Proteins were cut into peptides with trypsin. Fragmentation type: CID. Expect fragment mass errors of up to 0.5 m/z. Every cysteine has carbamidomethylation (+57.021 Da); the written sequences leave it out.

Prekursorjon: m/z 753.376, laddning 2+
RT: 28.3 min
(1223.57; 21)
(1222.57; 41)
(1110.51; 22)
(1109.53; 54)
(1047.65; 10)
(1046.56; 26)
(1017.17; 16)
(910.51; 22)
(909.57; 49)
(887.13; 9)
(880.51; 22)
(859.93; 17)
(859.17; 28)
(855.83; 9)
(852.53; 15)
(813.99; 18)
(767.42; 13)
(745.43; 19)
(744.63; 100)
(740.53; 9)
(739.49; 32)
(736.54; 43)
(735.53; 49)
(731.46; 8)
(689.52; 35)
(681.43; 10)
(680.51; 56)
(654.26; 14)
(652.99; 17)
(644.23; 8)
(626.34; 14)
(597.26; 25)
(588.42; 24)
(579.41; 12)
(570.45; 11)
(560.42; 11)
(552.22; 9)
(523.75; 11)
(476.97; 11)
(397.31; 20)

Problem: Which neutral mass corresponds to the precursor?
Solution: First m/z − 1.00728, then × 2: 1504.737 Da.

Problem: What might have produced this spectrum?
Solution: SNEEHGLINDIHK (0.90)

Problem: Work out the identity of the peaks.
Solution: prec-H2O++ 744.63, b12++ 680.51, b10 1109.53, y8 909.57, b11 1222.57, y6 739.49, y9 1046.56, b5 597.26, y10++ 588.42, b10 M+1 1110.51, y8 M+1 910.51, b8 880.51, b11 M+1 1223.57, y3 397.31, y11++ 652.99, y7 852.53, y5 626.34, b6 654.26, b7 767.42, y9++ 523.75, y9 M+1 1047.65, y6 M+1 740.53

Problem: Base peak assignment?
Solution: m/z 744.63, ion prec-H2O++, the whole peptide after loss of water.